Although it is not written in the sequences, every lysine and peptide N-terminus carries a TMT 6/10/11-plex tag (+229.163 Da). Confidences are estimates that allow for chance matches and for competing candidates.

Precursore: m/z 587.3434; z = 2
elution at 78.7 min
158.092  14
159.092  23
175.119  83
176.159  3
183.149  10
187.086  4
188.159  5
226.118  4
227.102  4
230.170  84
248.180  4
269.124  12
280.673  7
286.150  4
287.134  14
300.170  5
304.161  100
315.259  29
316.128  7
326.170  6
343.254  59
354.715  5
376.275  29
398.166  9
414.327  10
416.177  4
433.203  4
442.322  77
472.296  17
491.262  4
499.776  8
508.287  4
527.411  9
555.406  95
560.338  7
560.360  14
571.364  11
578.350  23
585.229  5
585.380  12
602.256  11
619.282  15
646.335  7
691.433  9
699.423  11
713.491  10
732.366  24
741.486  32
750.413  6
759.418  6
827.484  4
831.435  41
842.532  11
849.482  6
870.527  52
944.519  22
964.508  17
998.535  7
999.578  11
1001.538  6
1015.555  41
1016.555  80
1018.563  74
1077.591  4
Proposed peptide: LVIWEER (confidence 0.99)
Modifications: only the fixed ones
Calculated mass: 1172.6756 Da
Mass error: -2.9 ppm
Share of listed intensity explained: 62%
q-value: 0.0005
Order taken from the database: none
Peak labels: 158.09 y1-NH3, 159.09 immonium W, 175.12 y1, 230.17 whole tag, 286.15 y2-H2O, 287.13 y2-NH3, 300.17 int IW, 304.16 y2, 315.26 a1, 316.13 int WE, 343.25 b1, 414.33 a2, 416.18 y3-NH3, 433.20 y3, 442.32 b2, 527.41 a3, 555.41 b3, 602.26 y4-NH3, 619.28 y4, 713.49 a4, 732.37 y5, 741.49 b4, 831.44 y6, 842.53 a5, 870.53 b5, 999.58 b6

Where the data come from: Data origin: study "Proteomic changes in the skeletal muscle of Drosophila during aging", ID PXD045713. Species sampled: Drosophila melanogaster. Sample details: run type: fraction series; strain: w1118; material: thorax (skeletal muscle), male; mixed conditions: age 1 week and 8 weeks; fraction: 1. Digestion enzyme: trypsin. Spectra from Orbitrap Fusion, fragmentation method HCD.